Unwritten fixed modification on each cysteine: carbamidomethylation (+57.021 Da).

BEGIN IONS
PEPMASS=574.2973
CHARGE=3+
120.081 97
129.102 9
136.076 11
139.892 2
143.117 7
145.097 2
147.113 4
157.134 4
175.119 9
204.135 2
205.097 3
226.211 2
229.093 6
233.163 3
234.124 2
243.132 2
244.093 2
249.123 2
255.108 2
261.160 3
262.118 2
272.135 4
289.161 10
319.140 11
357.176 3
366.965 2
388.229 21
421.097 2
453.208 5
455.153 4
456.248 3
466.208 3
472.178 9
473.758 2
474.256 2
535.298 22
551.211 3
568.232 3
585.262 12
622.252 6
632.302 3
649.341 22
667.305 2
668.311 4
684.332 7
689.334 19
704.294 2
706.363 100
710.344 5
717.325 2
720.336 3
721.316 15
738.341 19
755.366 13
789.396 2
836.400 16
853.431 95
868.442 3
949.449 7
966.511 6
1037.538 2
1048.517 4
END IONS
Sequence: NNNELVAIFGNFVNR
Reliability: 99%
Formula: C76H117N23O23
Monoisotopic mass: 1719.8693 Da
Mass error: +0.5 ppm
Share of listed intensity explained: 82%
Bond coverage: 12 of 14
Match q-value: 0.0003
Protein: Methionine--tRNA ligase (metG, A5FLM7)
Protein positions: 386-400
Organism: Flavobacterium johnsoniae
Precursor neutral mass: 1719.870 Da
Order not fixed by the main ion series: N3-E4
Assigned peaks:
* 120.08 = immonium F
* 175.12 = y1
* 205.10 = internal FG
* 229.09 = b2
* 233.16 = internal IF-CO
* 234.12 = internal NF-CO
* 243.13 = internal EL
* 244.09 = internal NE
* 261.16 = internal IF
* 262.12 = internal NF
* 272.14 = y2-NH3
* 289.16 = y2
* 319.14 = internal FGN
* 357.18 = internal NEL
* 388.23 = y3
* 455.15 = b4-NH3
* 456.25 = internal NELV
* 466.21 = internal FGNF
* 472.18 = b4
* 535.30 = y4
* 568.23 = b5-NH3
* 585.26 = b5
* 649.34 = y5
* 667.31 = b6-NH3
* 684.33 = b6
* 689.33 = y6-NH3
* 706.36 = y6
* 738.34 = b7-NH3
* 755.37 = b7
* 836.40 = y7-NH3
* 853.43 = y7
* 966.51 = y8

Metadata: Source species: Flavobacterium johnsoniae. Conditions of this sample: strain: CJ1827 (streptomycin-resistant derivative of ATCC 17061); material: cell lysate; medium: Casitone Yeast Extract (CYE); extract: anti-GFP co-immunoprecipitation after DSSO cross-linking. The proteins had been digested by trypsin. The spectra were recorded on Q Exactive Plus. Processing: isotope clusters collapsed and converted to charge 1; other peaks left as measured.